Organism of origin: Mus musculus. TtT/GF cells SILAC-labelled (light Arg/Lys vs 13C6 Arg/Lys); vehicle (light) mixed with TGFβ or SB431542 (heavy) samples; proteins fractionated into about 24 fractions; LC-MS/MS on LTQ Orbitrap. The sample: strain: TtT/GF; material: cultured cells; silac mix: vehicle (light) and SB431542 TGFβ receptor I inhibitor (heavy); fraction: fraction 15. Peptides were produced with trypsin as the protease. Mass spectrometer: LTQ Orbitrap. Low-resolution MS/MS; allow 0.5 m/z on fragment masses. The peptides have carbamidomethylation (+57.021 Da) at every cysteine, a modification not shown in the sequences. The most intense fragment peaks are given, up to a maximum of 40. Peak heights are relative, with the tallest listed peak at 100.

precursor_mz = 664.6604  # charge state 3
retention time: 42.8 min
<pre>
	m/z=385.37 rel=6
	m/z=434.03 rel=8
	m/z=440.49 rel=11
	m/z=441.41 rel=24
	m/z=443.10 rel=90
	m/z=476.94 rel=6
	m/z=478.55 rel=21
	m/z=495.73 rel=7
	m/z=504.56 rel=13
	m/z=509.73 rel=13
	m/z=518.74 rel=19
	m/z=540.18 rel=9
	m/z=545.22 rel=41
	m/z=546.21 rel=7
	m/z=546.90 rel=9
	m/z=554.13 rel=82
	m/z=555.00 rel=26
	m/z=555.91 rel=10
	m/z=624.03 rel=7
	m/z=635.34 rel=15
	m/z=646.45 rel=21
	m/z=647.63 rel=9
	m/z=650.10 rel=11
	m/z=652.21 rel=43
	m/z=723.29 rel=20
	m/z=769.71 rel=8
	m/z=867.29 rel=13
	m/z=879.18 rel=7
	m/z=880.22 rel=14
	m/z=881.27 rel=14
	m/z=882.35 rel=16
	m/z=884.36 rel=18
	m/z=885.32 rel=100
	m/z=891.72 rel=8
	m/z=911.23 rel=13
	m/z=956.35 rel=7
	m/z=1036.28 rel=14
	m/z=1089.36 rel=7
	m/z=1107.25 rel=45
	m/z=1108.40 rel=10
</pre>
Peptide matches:
* VASVAHSAPSEAPSCSPFGK(+6.02)	90%
Modifications: a heavy SILAC label on K20
Formula: C79[13C]6H132N24O29S
Precursor error: +4.0 ppm
Bonds covered: 7 of 19
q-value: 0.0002
Protein: 55 kDa erythrocyte membrane protein (Mpp1, P70290)
Position in protein: 228-247
Taxon: Mus musculus
Order taken from the database: V1-S7, P9-E11, P13-S14, C15-S16, P17-F18, G19-K20
Annotation:
* 443.10 = y8 2+
* 509.73 = b11-H2O 2+
* 518.74 = b11 2+
* 545.22 = b12-H2O 2+
* 554.13 = b12 2+
* 635.34 = y12 2+
* 646.45 = b14 2+
* 652.21 = b7
* 723.29 = b8
* 769.71 = b16 2+
* 867.29 = y8-H2O
* 885.32 = y8
* 891.72 = b18 2+
* 911.23 = y18 2+ or b19-H2O 2+
* 956.35 = y9
* 1036.28 = b11
* 1089.36 = b12-H2O